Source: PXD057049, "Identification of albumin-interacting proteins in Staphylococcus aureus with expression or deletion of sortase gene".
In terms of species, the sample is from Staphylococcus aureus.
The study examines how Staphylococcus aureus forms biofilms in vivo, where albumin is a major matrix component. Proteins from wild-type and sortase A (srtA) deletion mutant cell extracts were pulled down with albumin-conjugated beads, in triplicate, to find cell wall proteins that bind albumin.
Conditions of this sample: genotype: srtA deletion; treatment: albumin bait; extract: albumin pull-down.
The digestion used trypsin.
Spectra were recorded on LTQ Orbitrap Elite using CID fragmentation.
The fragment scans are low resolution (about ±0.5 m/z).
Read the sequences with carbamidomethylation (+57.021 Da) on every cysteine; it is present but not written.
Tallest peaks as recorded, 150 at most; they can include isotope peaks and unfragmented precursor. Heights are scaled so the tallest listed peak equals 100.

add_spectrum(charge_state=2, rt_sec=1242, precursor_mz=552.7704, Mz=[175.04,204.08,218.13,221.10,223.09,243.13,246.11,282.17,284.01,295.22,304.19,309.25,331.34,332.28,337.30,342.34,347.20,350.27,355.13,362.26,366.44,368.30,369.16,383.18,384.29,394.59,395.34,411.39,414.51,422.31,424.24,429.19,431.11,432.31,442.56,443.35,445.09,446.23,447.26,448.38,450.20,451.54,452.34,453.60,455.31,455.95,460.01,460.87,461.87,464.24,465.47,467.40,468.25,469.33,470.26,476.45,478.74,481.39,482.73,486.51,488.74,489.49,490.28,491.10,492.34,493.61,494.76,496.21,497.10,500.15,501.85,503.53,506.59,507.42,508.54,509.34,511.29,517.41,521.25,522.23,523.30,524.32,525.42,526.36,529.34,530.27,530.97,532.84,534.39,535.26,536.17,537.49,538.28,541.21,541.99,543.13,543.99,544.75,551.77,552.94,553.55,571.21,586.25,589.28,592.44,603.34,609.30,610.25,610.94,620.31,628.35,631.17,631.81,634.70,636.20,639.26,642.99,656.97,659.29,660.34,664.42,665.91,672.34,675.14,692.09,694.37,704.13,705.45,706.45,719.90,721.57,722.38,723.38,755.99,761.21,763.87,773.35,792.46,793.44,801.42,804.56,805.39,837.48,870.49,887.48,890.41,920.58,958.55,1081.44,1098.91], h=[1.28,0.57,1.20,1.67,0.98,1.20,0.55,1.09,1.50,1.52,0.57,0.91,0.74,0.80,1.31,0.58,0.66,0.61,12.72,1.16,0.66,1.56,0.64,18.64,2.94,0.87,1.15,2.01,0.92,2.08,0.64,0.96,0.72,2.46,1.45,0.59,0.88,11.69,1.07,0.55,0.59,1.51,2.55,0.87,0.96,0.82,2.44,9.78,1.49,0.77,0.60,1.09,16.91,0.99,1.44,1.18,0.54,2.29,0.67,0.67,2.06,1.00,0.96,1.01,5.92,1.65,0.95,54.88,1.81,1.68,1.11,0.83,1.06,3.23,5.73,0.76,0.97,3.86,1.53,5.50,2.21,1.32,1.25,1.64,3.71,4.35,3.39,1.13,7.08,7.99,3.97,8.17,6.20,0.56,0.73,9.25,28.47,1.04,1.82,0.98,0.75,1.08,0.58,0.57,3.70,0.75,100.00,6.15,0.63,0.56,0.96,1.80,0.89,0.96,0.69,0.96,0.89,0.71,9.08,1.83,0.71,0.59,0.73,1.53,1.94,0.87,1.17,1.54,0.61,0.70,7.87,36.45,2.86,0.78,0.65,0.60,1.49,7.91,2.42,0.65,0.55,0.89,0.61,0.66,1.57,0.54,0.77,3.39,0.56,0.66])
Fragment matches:
mz,ion
446.23,y4
609.30,y5 +Y
722.38,y6 +I
411.39,y7²⁺ +V
383.18,b4
496.21,b5 +I
659.29,b6 +Y
958.55,b9 +NNA
355.13,a4
468.25,a5
543.99,p-H2O²⁺
384.29,b4 iso1
447.26,y4 iso1
497.10,b5 iso1
610.25,y5 iso1
660.34,b6 iso1
723.38,y6 iso1
Likeliest peptide: [Gln->pyro-Glu]-QGDVIYNNAK
Confidence: 99%
Modified residues: cyclisation to pyroglutamate on the N-terminus; Monoisotopic mass: 1103.5247 Da; Mass error: +1.4 ppm; Share of listed intensity explained: 58%; Bond coverage: 5 of 9; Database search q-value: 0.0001; Order taken from the database: Q1-D3, N7-A9